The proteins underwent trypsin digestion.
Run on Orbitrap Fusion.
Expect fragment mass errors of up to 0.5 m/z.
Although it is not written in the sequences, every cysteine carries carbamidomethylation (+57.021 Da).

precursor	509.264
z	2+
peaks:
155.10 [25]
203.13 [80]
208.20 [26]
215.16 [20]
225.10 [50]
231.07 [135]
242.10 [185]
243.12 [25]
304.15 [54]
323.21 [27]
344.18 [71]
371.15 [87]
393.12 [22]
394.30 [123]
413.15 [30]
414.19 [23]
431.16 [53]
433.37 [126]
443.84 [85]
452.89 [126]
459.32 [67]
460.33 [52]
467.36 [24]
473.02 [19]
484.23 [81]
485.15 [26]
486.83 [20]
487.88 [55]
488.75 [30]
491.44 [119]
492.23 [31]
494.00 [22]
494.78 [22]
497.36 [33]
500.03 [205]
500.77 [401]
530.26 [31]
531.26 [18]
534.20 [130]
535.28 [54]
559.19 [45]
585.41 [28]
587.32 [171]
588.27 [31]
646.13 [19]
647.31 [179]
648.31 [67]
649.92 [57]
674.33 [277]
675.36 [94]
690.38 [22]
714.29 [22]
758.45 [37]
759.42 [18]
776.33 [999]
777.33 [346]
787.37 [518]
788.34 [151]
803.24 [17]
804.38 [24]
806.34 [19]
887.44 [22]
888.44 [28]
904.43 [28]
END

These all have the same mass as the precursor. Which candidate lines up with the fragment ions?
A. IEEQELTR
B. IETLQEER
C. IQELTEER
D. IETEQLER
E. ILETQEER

C, that is, IQELTEER. How many b and y ions does each candidate match? 6 for A, 9 for B, 12 for C, 8 for D and 6 for E.

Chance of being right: 99%
Fragment assignments:
| m/z | ion |
|---|---|
| 776.33 | y6 |
| 777.33 | y6 isotope |
| 500.03 | parent-18^2 |
| 242.10 | b2 |
| 647.31 | y5 |
| 534.20 | y4 |
| 452.89 | y7^2 |
| 371.15 | b3 |
| 443.84 | y7-18^2 |
| 484.23 | b4 |
| 648.31 | y5 isotope |
| 304.15 | y2 |
| 535.28 | y4 isotope |
| 225.10 | b2-17 |
| 904.43 | y7 |
| 585.41 | b5 |
| 485.15 | b4 isotope |
| 887.44 | y7-17 |
| 714.29 | b6 |